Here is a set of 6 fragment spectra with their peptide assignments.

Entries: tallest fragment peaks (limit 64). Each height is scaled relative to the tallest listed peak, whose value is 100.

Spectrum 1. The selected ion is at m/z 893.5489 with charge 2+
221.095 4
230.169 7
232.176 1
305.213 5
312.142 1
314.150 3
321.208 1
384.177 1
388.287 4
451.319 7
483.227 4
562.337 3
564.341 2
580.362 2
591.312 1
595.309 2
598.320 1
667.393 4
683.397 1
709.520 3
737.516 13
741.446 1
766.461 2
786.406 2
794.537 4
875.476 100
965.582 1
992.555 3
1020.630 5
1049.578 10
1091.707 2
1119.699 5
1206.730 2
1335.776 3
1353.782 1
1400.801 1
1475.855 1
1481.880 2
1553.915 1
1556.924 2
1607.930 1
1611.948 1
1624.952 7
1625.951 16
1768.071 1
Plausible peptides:
  (+304.21)-K(+304.21)GPEVSEK(+304.21) 0.99
Matched intensity: 28%
Cleavages seen: 6 of 7
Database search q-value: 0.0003
Assignments: 305.213 (whole tag) | 451.319 (y1) | 580.362 (y2) | 667.393 (y3) | 709.520 (a1) | 737.516 (b1) | 766.461 (y4) | 794.537 (b2) | 992.555 (y6) | 1020.630 (b4) | 1049.578 (y7) | 1091.707 (a5) | 1119.699 (b5) | 1206.730 (b6) | 1335.776 (b7)

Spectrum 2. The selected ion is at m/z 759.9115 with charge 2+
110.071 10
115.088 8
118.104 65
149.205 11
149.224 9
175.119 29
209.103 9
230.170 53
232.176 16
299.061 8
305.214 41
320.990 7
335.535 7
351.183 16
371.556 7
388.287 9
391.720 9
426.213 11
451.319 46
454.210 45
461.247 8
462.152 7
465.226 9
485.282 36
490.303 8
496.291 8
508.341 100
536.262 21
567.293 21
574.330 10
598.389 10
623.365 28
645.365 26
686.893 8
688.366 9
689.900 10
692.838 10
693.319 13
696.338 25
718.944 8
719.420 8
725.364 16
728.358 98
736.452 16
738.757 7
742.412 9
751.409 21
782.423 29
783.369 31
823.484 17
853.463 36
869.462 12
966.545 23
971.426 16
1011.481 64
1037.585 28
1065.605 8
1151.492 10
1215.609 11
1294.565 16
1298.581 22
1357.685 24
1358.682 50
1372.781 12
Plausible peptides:
  [+304.2071]-C[+45.9877]IESLDGK[+304.2071] 0.90
Assignments: 305.214 (whole tag) | 426.213 (a1) | 451.319 (y1) | 454.210 (b1) | 508.341 (y2) | 567.293 (b2) | 623.365 (y3) | 696.338 (b3) | 719.420 (y4-NH3) | 736.452 (y4) | 783.369 (b4) | 823.484 (y5) | 1011.481 (b6) | 1065.605 (y7)

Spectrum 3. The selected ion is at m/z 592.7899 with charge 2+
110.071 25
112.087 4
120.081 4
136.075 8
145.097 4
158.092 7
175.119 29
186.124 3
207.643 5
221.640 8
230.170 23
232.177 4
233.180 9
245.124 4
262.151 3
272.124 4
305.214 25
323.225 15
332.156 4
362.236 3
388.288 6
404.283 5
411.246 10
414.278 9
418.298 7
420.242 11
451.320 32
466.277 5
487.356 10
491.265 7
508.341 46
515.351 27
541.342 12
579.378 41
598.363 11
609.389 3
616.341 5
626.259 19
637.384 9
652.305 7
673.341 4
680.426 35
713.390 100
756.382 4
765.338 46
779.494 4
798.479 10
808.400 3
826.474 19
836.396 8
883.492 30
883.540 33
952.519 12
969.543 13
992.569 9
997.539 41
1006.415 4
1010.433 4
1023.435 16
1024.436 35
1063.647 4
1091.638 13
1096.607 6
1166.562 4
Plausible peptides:
  [+304.2071]-DC[+45.9877]GPLSSR 0.90
Assignments: 112.087 (immonium R-NH3) | 158.092 (y1-NH3) | 175.119 (y1) | 245.124 (y2-NH3) | 262.151 (y2) | 305.214 (whole tag) | 332.156 (y3-NH3) | 420.242 (b1) | 616.341 (y6) | 626.259 (b3) | 765.338 (y7) | 808.400 (a5) | 836.396 (b5)

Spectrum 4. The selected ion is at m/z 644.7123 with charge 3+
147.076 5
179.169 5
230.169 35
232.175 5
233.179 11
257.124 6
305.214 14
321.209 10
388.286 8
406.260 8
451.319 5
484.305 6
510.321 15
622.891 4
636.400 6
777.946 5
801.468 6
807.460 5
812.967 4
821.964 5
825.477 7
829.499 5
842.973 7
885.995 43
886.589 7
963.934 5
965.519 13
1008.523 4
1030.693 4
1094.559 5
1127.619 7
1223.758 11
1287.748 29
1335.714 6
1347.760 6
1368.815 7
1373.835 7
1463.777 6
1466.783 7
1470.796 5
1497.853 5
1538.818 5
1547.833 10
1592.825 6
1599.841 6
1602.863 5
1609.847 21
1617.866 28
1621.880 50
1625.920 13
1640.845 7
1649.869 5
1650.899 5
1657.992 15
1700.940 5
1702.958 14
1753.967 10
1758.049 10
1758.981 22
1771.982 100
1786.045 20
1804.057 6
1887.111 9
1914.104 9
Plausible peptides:
  (+304.21)-TK(+304.21)EK(+304.21)EEQQ 0.90
Matched intensity: 14%
Cleavages seen: 5 of 7
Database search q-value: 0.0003
Assignments: 147.076 (y1) | 257.124 (y2-H2O) | 305.214 (whole tag) | 406.260 (b1) | 484.305 (b3^2+) | 829.499 (b6^2+) | 965.519 (y5) | 1094.559 (y6) | 1657.992 (b6) | 1758.049 (a7) | 1786.045 (b7)

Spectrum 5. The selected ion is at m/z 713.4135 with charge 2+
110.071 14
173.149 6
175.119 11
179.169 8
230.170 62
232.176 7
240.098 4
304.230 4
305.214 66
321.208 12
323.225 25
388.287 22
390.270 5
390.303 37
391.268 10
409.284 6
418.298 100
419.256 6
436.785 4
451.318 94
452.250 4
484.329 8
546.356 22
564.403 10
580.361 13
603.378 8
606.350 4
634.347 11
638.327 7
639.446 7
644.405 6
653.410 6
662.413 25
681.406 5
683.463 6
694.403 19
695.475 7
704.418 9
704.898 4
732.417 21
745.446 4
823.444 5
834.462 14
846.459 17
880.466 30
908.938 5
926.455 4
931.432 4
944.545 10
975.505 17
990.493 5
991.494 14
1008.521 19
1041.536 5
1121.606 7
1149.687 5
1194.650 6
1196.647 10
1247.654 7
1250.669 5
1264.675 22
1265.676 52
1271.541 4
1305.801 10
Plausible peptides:
  (+304.21)-LQGENEK(+304.21) 0.99
Matched intensity: 49%
Cleavages seen: 6 of 6
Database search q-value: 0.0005
Assignments: 305.214 (whole tag) | 390.303 (a1) | 418.298 (b1) | 451.318 (y1) | 546.356 (b2) | 580.361 (y2) | 603.378 (b3) | 694.403 (y3) | 704.898 (precursor-NH3^2+) | 732.417 (b4) | 823.444 (y4) | 846.459 (b5) | 880.466 (y5) | 975.505 (b6) | 991.494 (y6-NH3) | 1008.521 (y6)

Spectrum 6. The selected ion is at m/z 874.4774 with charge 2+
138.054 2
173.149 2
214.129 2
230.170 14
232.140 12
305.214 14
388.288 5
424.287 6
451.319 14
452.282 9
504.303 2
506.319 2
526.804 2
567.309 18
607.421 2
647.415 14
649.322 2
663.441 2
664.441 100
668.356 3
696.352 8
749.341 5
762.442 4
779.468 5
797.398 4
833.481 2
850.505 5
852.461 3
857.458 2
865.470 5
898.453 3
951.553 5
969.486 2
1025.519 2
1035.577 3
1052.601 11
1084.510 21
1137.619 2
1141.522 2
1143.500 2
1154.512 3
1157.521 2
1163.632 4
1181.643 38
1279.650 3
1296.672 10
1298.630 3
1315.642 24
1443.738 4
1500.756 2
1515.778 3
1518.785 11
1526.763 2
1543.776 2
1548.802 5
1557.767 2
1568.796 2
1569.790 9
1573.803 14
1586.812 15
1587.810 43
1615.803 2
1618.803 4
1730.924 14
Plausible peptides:
  (+304.21)-FDETTADGRK(+304.21) 0.99
Matched intensity: 59%
Cleavages seen: 9 of 9
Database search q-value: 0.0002
Assignments: 214.129 (int(GR)) | 305.214 (whole tag) | 424.287 (a1) | 451.319 (y1) | 452.282 (b1) | 526.804 (y7^2+) | 567.309 (b2) | 607.421 (y2) | 647.415 (y3-NH3) | 649.322 (b9^2+) | 664.441 (y3) | 668.356 (a3) | 696.352 (b3) | 762.442 (y4-NH3) | 779.468 (y4) | 797.398 (b4) | 833.481 (y5-NH3) | 850.505 (y5) | 865.470 (precursor-H2O^2+) | 898.453 (b5) | 951.553 (y6) | 969.486 (b6) | 1035.577 (y7-NH3) | 1052.601 (y7) | 1084.510 (b7) | 1141.522 (b8) | 1163.632 (y8-H2O) | 1181.643 (y8) | 1279.650 (y9-NH3) | 1296.672 (y9)

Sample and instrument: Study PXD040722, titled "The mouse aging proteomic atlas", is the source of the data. The sample under study is from Mus musculus. Cleavage enzyme: trypsin. Spectra from Orbitrap Fusion Lumos.